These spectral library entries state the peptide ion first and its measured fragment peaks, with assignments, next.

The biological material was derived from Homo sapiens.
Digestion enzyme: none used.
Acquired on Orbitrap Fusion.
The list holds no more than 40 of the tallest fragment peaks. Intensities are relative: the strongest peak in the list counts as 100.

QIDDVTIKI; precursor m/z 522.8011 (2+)
```text
- 84.044 / 3 "Imm-Q-NH3"
- 84.081 / 7 "Imm-K-NH3"
- 86.096 / 13 "Imm-L/I"
- 118.086 / 3
- 129.066 / 3
- 129.102 / 18
- 136.076 / 18
- 173.128 / 3
- 196.144 / 4
- 197.128 / 11
- 214.155 / 5 "a2"
- 225.123 / 3 "b2-NH3"
- 260.197 / 12 "y2"
- 281.150 / 4
- 292.233 / 3
- 413.167 / 4
- 454.193 / 5 "b4-H2O"
- 455.178 / 5 "b4-NH3"
- 474.329 / 7 "y4"
- 526.252 / 4
- 554.247 / 3 "b5-NH3"
- 573.398 / 4 "y5"
- 636.299 / 5
- 637.286 / 4
- 654.310 / 3 "b6-H2O"
- 655.296 / 3 "b6-NH3"
- 665.265 / 4
- 681.293 / 6
- 683.420 / 3
- 688.424 / 3 "y6"
- 750.369 / 5
- 764.331 / 16
- 767.394 / 3 "b7-H2O"
- 798.448 / 3
- 803.450 / 12 "y7"
- 899.401 / 3
- 913.500 / 3 "b8"
- 927.395 / 11
- 1026.583 / 67
- 1044.594 / 100 "precursor"
```
Probability correct: 99%